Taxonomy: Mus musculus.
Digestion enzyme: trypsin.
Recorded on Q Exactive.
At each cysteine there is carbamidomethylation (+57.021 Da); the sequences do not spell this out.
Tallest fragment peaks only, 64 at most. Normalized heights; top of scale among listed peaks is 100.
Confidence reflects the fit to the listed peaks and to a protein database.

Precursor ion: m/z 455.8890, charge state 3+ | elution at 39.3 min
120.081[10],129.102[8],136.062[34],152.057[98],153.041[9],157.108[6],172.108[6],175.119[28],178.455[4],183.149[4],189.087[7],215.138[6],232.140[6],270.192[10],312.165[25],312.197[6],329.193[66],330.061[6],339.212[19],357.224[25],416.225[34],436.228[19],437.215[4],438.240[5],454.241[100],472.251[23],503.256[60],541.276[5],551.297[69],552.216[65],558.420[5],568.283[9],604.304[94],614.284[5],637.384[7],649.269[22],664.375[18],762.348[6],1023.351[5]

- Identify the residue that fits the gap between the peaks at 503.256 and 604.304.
  The interval measures 101.048 and matches threonine (T), residue mass 101.048.

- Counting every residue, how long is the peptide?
  The peptide is 12 residues long.

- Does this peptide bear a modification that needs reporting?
  Yes. What should be reported: phosphorylation on S3.

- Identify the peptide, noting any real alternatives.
  RIS[Phospho]DPLTSSPGR, probability 0.99

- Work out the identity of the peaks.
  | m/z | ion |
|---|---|
| 175.119 | y1 |
| 232.140 | y2 |
| 329.193 | y3 |
| 416.225 | y4 |
| 503.256 | y5 |
| 604.304 | y6 |
| 270.192 | b2 |
| 552.216 | b4 |
| 649.269 | b5 |
| 762.348 | b6 |
| 157.108 | y1-H2O |
| 312.165 | y3-NH3 |
| 339.212 | b3-H3PO4 |
| 454.241 | b4-H3PO4 |
| 551.297 | b5-H3PO4 |
| 664.375 | b6-H3PO4 |
| 189.087 | internal TS |
| 215.138 | internal LT |

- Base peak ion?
  m/z 454.241 = b4-H3PO4; the first 4 residues (RISD), charge 1+ after loss of phosphoric acid.